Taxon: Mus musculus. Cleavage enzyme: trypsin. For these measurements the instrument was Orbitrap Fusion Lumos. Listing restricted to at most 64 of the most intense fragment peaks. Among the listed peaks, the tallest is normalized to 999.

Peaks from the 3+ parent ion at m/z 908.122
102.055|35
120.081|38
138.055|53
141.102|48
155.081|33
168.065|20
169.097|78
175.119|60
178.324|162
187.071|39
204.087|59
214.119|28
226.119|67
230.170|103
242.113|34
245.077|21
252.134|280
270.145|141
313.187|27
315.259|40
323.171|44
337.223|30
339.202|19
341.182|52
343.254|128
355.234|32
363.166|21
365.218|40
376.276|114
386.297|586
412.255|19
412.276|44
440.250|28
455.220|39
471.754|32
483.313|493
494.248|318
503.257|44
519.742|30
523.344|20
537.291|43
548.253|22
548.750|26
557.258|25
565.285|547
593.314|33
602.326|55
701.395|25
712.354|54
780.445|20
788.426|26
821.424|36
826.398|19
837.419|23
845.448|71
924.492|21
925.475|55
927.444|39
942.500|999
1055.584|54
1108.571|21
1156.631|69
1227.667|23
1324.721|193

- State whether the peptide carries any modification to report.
  Yes, report a TMT 6/10/11-plex tag on the N-terminus and trioxidation on C2.

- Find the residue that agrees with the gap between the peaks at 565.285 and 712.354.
  gap=147.069; residue=phenylalanine (F); residue mass=147.068

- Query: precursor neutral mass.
  Subtract 1.00728 from the m/z and multiply the result by 3: 2721.344 Da.

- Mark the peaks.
  y1 +R	175.119
y4 +AQE	503.257
y4++	252.134
y5 +V	602.326
y6 +V	701.395
y7 +S	788.426
y8 +G	845.448
y9 +P	942.500
y9++	471.754
y10 +I	1055.584
y11 +T	1156.631
y12 +A	1227.667
y13 +P	1324.721
b1 +[TMT6plex]-I	343.254
b2 +C[Trioxidation]	494.248
b3 +A	565.285
b4 +F	712.354
b5 +N	826.398
b6 +T	927.444
y9-H2O	924.492
y9-NH3	925.475
a1	315.259
a3	537.291
int PA-CO	141.102
int PG	155.081
int PA	169.097
int EG	187.071
int GVG	214.119
int PGS	242.113
int PAT	270.145
int PGSV	341.182
int FNT	363.166
int PGSVV	440.250
immonium E	102.055
immonium F	120.081
intact tag	230.170

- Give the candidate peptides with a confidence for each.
  - [TMT6plex]-IC[Trioxidation]AFNTEGVGEPATIPGSVVAQER: highly likely, 90%

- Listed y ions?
  y1, y4, y5, y6, y7, y8, y9, y10, y11, y12 and y13.

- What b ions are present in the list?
  b1, b2, b3, b4, b5 and b6.

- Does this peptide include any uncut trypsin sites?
  Zero.

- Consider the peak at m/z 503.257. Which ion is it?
  The ion y4 accounts for m/z 503.257: the last 4 residues (AQER), charge 1+.